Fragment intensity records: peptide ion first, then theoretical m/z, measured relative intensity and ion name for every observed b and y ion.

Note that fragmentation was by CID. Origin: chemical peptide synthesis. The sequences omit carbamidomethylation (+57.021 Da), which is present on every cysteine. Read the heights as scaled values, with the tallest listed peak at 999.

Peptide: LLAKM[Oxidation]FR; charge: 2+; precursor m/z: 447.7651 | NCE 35
175.119 = 30 y1
227.175 = 240 b2
298.213 = 70 b3
299.163 = 50 y4++
322.187 = 60 y2
334.681 = 699 y5++
360.709 = 70 b6++
391.223 = 519 y6++
426.307 = 50 b4
469.223 = 200 y3
573.343 = 20 b5
597.318 = 230 y4
668.355 = 999 y5
720.411 = 20 b6
781.439 = 40 y6

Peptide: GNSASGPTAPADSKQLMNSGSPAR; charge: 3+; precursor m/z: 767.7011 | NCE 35
259.104 = 20 b3
330.141 = 30 b4
417.173 = 30 b5
430.241 = 30 y4
466.735 = 10 y9++
474.194 = 30 b6
487.262 = 40 y5
574.294 = 60 y6
594.811 = 20 y11++
621.291 = 20 b14++
638.327 = 120 y12++
685.321 = 30 b15++
688.337 = 90 y7
695.841 = 20 y13++
731.359 = 30 y14++
741.863 = 70 b16++
743.332 = 100 b9
779.886 = 480 y15++
807.383 = 30 b17++
815.404 = 100 y16++
819.378 = 70 y8
865.928 = 30 y17++
907.921 = 20 b19++
911.422 = 20 b11
914.455 = 759 y18++
932.462 = 40 y9
936.431 = 20 b20++
942.965 = 689 y19++
979.947 = 30 b21++
986.481 = 999 y20++
1022.000 = 220 y21++
1026.449 = 30 b12
1028.474 = 20 b22++
1060.520 = 30 y10
1063.992 = 10 b23++
1065.516 = 90 y22++
1241.576 = 10 b14
1275.647 = 10 y12

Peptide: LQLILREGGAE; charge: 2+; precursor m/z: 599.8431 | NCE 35
219.098 = 30 y2
242.150 = 420 b2
276.119 = 20 y3
333.140 = 40 y4
355.234 = 370 b3
366.188 = 20 y7++
433.777 = 10 b7++
462.183 = 130 y5
468.318 = 240 b4
479.272 = 40 y9++
490.798 = 30 b9++
526.317 = 420 b10++
543.301 = 180 y10++
581.402 = 659 b5
618.284 = 400 y6
731.368 = 639 y7
737.503 = 220 b6
844.452 = 549 y8
866.546 = 140 b7
923.567 = 110 b8
957.536 = 999 y9
980.589 = 80 b9
1051.626 = 140 b10
1085.595 = 20 y10

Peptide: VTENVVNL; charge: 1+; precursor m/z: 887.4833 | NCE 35
330.166 = 20 b3
345.213 = 70 y3
444.282 = 220 y4
543.277 = 779 b5
558.325 = 70 y5
642.346 = 999 b6
687.367 = 70 y6
756.389 = 589 b7
788.415 = 20 y7